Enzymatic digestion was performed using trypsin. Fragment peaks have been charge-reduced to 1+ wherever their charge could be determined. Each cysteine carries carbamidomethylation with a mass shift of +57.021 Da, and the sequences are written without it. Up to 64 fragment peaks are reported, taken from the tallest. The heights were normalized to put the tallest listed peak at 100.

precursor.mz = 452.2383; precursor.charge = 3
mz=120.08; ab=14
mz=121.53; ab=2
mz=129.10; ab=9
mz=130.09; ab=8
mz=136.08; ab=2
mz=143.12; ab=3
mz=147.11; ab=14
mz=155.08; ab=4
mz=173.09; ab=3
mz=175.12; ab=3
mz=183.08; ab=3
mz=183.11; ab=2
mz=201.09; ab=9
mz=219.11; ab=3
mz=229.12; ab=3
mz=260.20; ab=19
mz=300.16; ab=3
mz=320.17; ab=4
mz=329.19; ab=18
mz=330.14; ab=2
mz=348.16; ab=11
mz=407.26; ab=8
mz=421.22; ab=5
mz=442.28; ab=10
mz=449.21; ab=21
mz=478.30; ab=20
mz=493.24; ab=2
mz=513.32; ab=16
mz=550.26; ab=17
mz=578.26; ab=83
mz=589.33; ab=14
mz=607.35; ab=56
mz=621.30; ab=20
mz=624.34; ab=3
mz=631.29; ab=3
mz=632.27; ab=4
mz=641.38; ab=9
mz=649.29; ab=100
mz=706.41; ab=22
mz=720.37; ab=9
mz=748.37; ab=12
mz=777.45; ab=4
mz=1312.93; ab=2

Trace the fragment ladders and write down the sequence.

With m/z 452.2383 and charge 3+, the precursor has a neutral mass of 1353.693 Da.

y ladder from the C-terminus, baseline water + proton = 19.018:
y1 147.11: +128.09 = K
y2 260.20: +113.09 = L/I
y3 407.26: +147.06 = F
y4 478.30: +71.04 = A
y5 607.35: +129.05 = E
y6 706.41: +99.06 = V
y7 777.45: +71.04 = A
Step from the final y ion to the whole peptide (MH+): 577.25 = a gap that this step does not resolve

The b series is read from the N-terminus and starts from a proton (1.007):
b2 320.17: +319.16 = possibly R + Y (order not shown)
b3 449.21: +129.04 = E
b4 578.26: +129.05 = E
b5 649.29: +71.03 = A
b6 748.37: +99.08 = V

Putting the steps together: <319.16>EEAVEAFLK. This is not a full sequence. L = Leu or Ile.

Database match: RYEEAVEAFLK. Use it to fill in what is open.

- RY: calculated 319.164, observed 319.16
Its calculated mass is 1353.693 Da, and the precursor gives 1353.693.

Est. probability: 0.99
Annotated peaks: b5 649.29 | b4 578.26 | y5 607.35 | y6 706.41 | b3 449.21 | a5 621.30 | y4 478.30 | y2 260.20 | a4 550.26 | y1 147.11 | immonium F 120.08 | y5-H2O 589.33 | b6 748.37 | EAF internal 348.16 | EA internal 201.09 | y1-H2O 129.10 | y1-NH3 130.09 | y3 407.26 | a3 421.22 | y7 777.45 | b2 320.17 | b5-NH3 632.27 | VE internal 229.12 | EA-H2O internal 183.08 | b5-H2O 631.29 | EAV internal 300.16 | AF internal 219.11 | EA-CO internal 173.09 | immonium Y 136.08 | EAF-H2O internal 330.14